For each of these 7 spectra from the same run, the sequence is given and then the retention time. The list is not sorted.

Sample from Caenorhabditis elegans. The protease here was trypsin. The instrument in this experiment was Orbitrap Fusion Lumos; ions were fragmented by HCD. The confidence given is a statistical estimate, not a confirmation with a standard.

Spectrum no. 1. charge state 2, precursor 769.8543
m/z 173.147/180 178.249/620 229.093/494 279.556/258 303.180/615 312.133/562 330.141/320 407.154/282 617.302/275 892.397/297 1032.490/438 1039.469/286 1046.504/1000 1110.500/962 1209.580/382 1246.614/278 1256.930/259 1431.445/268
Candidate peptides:
1. NNTVAFM(+15.99)QAQDQR [0.99]
Marked peaks: 229.093 -> b2 | 303.180 -> y2 | 312.133 -> b3-H2O | 330.141 -> b3 | 617.302 -> y5 | 892.397 -> y7 | 1039.469 -> y8 | 1046.504 -> y9-CH4SO | 1110.500 -> y9 | 1209.580 -> y10 | 1246.614 -> y11-CH4SO
RT (min): 47.7

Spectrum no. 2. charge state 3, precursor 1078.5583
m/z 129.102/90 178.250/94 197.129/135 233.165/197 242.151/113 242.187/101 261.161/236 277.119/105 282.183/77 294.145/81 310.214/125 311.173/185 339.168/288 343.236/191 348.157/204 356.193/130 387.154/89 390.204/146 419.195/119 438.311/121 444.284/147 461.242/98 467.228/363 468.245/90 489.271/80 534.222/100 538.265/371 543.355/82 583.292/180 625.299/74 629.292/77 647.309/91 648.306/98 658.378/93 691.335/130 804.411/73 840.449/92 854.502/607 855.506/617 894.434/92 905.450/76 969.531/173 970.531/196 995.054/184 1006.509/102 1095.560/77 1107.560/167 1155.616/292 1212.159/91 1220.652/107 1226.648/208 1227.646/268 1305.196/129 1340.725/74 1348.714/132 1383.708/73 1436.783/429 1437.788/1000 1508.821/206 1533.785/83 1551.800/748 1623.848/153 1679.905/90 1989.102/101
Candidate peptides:
1. (-17.03)-QNLQASGEITGYPVLKPAYLTTTLSDNDLK [0.99]
Marked peaks: 129.102 -> y1-H2O | 242.187 -> y2-H2O | 310.214 -> int PVL | 311.173 -> a3 | 339.168 -> b3 | 356.193 -> int NLQ | 419.195 -> int TGYP | 438.311 -> int PVLK | 467.228 -> b4 | 489.271 -> y4 | 538.265 -> b5 | 625.299 -> b6 | 691.335 -> y6 | 804.411 -> y7 | 840.449 -> y15^2 | 995.054 -> y18^2 | 1006.509 -> y9 | 1107.560 -> y10 | 1155.616 -> y21^2 | 1212.159 -> y22^2 | 1220.652 -> y11 | 1305.196 -> y24^2 | 1348.714 -> y25^2 | 1383.708 -> y12 | 1533.785 -> y14-H2O | 1551.800 -> y14 | 1679.905 -> y15 | 1989.102 -> y18
Likely co-fragmented peptide: IFEAADAPIAWDPVDVTPVK, 2+, precursor 1077.56. Ions: 261.161 -> b2 | 343.236 -> y3 | 390.204 -> b3 | 444.284 -> y4 | 461.242 -> b4 | 543.355 -> y5 | 647.309 -> b6 | 658.378 -> y6 | 854.502 -> y8 | 969.531 -> y9 | 1226.648 -> y11 | 1436.783 -> y13
RT (min): 146.9

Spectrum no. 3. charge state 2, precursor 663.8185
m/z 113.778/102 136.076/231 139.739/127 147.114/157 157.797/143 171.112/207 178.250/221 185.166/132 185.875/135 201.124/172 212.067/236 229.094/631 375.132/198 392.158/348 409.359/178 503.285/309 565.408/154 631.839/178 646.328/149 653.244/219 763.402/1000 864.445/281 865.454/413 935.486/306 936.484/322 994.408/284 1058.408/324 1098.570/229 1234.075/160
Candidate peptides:
1. NNYATPYLQDK [0.99]
Marked peaks: 136.076 -> imm Y | 147.114 -> y1 | 212.067 -> b2-NH3 | 229.094 -> b2 | 375.132 -> b3-NH3 | 392.158 -> b3 | 503.285 -> y4 | 763.402 -> y6 | 864.445 -> y7 | 935.486 -> y8 | 936.484 -> y8 iso1
RT (min): 69.0

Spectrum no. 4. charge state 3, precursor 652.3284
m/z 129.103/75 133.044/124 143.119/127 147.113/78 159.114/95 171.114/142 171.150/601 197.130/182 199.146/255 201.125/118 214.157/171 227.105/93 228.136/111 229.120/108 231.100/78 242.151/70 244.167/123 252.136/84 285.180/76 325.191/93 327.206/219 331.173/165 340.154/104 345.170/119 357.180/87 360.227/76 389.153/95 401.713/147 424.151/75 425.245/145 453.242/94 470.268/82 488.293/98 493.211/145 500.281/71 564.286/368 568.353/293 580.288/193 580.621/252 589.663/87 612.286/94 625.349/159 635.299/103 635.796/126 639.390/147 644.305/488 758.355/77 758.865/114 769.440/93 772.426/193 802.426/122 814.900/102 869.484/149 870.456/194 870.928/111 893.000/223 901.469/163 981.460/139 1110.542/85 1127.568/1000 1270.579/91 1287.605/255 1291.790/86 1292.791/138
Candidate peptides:
1. VVQIDIC(+57.02)PEEFHQNVK [0.99]
Marked peaks: 129.103 -> y1-H2O | 133.044 -> imm C(cam) | 147.113 -> y1 | 171.150 -> a2 | 199.146 -> b2 | 327.206 -> b3 | 357.180 -> int QID | 360.227 -> y3 | 389.153 -> int DIC(+57.02) | 470.268 -> int QIDI | 488.293 -> y4 | 564.286 -> y9^2 | 625.349 -> y5 | 635.299 -> y10-H2O^2 | 635.796 -> y10-NH3^2 | 644.305 -> y10^2 | 758.355 -> y12^2 | 772.426 -> y6 | 814.900 -> y13^2 | 901.469 -> y7 | 1110.542 -> y9-NH3 | 1127.568 -> y9 | 1270.579 -> y10-NH3 | 1287.605 -> y10
RT (min): 100.0

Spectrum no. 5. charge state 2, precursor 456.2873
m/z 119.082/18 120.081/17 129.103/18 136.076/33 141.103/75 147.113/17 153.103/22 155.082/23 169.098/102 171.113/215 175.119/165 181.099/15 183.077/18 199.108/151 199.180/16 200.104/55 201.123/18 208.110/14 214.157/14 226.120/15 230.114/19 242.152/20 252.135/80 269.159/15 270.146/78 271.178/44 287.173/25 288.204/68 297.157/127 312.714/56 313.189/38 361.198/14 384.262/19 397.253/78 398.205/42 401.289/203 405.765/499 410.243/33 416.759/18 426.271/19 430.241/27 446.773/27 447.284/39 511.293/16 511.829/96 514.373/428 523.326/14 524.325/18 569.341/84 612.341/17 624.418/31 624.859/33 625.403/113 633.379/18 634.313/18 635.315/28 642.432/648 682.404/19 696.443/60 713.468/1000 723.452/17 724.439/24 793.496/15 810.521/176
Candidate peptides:
1. TPAQIILR [0.98]
Marked peaks: 141.103 -> int PA-CO | 169.098 -> int PA | 171.113 -> a2 | 175.119 -> y1 | 181.099 -> b2-H2O | 199.108 -> b2 | 200.104 -> int AQ | 242.152 -> a3 | 252.135 -> b3-H2O | 270.146 -> b3 | 271.178 -> y2-NH3 | 288.204 -> y2 | 297.157 -> int PAQ | 313.189 -> int AQI | 384.262 -> y3-NH3 | 397.253 -> y7-NH3^2 | 398.205 -> b4 | 401.289 -> y3 | 405.765 -> y7^2 | 410.243 -> int PAQI | 426.271 -> int AQII | 447.284 -> precursor-H2O^2 | 511.293 -> b5 | 514.373 -> y4 | 523.326 -> int PAQII | 625.403 -> y5-NH3 | 642.432 -> y5 | 696.443 -> y6-NH3 | 713.468 -> y6 | 793.496 -> y7-NH3 | 810.521 -> y7
RT (min): 72.0

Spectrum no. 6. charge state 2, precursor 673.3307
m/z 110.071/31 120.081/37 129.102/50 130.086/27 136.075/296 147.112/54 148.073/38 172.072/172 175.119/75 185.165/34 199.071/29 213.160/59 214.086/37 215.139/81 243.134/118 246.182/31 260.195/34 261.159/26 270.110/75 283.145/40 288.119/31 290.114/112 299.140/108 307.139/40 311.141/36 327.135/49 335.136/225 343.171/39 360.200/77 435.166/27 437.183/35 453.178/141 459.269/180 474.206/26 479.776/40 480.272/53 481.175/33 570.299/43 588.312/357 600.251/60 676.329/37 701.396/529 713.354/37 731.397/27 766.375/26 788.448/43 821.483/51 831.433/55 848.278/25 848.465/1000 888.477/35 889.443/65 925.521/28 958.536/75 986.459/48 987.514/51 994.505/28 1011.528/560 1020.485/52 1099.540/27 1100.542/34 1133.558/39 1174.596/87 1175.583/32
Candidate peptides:
1. GNYYFIEVNAR [0.99]
Marked peaks: 120.081 -> imm F | 136.075 -> imm Y | 172.072 -> b2 | 175.119 -> y1 | 215.139 -> int IE-CO | 243.134 -> int IE | 261.159 -> int FI | 283.145 -> int YF-CO | 299.140 -> int YY-CO | 307.139 -> a3 | 311.141 -> int YF | 327.135 -> int YY | 335.136 -> b3 | 343.171 -> y3-NH3 | 360.200 -> y3 | 459.269 -> y4 | 474.206 -> int YYF | 481.175 -> b4-NH3 | 570.299 -> y5-H2O | 588.312 -> y5 | 701.396 -> y6 | 831.433 -> y7-NH3 | 848.465 -> y7 | 986.459 -> b8 | 994.505 -> y8-NH3 | 1011.528 -> y8 | 1174.596 -> y9
RT (min): 105.5

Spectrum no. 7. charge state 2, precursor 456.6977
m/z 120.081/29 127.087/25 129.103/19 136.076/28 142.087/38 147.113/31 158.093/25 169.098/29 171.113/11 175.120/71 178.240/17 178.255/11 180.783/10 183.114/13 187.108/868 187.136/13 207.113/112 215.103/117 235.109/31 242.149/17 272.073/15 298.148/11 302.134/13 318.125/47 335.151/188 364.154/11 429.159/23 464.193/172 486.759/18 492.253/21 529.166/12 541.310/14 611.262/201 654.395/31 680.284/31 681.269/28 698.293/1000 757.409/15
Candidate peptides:
1. DVSFEC(+57.02)R [0.99]
Marked peaks: 120.081 -> imm F | 158.093 -> y1-NH3 | 175.120 -> y1 | 187.108 -> a2 | 207.113 -> int SF-CO | 215.103 -> b2 | 235.109 -> int SF | 302.134 -> b3 | 318.125 -> y2-NH3 | 335.151 -> y2 | 364.154 -> int SFE | 464.193 -> y3 | 611.262 -> y4 | 680.284 -> y5-H2O | 681.269 -> y5-NH3 | 698.293 -> y5
RT (min): 53.9